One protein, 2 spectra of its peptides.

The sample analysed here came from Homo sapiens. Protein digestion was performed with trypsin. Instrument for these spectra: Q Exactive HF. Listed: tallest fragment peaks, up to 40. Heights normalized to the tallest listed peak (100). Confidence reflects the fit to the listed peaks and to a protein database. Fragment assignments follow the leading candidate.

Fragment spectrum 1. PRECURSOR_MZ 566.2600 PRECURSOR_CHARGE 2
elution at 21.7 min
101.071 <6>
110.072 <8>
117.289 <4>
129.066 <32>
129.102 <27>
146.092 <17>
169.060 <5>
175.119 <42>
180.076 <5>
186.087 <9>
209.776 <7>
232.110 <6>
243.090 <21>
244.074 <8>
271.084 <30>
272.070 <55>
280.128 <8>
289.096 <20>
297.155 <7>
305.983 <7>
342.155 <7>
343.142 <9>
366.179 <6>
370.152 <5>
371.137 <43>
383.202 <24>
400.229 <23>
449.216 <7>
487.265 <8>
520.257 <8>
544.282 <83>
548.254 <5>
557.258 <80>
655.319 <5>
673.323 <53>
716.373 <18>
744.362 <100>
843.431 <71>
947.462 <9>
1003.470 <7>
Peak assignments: 175.119 -> y(1) +R | 400.229 -> y(3) +PQ | 487.265 -> y(4) +S | 544.282 -> y(5) +G | 673.323 -> y(6) +E | 744.362 -> y(7) +A | 843.431 -> y(8) +V | 1003.470 -> y(9) +C(+57.02) | 289.096 -> b(2) +QC(+57.02) | 383.202 -> y(3)-NH3 | 655.319 -> y(6)-H2O | 271.084 -> b(2)-H2O | 272.070 -> b(2)-NH3 | 370.152 -> b(3)-H2O | 371.137 -> b(3)-NH3 | 101.071 -> a(1) | 557.258 -> precursor-H2O++
Sequence: QC(+57.02)VAEGSPQR (90%)

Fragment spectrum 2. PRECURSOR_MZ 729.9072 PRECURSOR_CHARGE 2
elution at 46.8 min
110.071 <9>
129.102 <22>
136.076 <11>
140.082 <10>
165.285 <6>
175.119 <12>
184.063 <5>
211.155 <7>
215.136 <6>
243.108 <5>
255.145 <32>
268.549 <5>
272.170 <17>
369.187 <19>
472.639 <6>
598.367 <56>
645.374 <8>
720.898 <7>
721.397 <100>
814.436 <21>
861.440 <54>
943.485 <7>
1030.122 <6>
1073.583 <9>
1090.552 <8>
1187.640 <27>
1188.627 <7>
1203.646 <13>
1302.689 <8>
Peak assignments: 175.119 -> y(1) +R | 272.170 -> y(2) +P | 598.367 -> y(5) +LVN | 814.436 -> y(7) +TD | 943.485 -> y(8) +E | 1090.552 -> y(9) +F | 1203.646 -> y(10) +L | 1302.689 -> y(11) +V | 645.374 -> b(5) | 861.440 -> b(7) +TD | 1073.583 -> b(9) +LV | 1187.640 -> b(10) +N | 255.145 -> y(2)-NH3 | 369.187 -> y(3)-NH3 | 720.898 -> precursor-H2O++ | 721.397 -> precursor-NH3++
Sequence: RVLFETDLVNPR (99%)

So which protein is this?
Nidogen-1 (NID1, P14543).

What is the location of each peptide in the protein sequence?
QCVAEGSPQR (424-433), RVLFETDLVNPR (1056-1067).

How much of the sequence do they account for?
22 of 1247 amino acid residues (2%).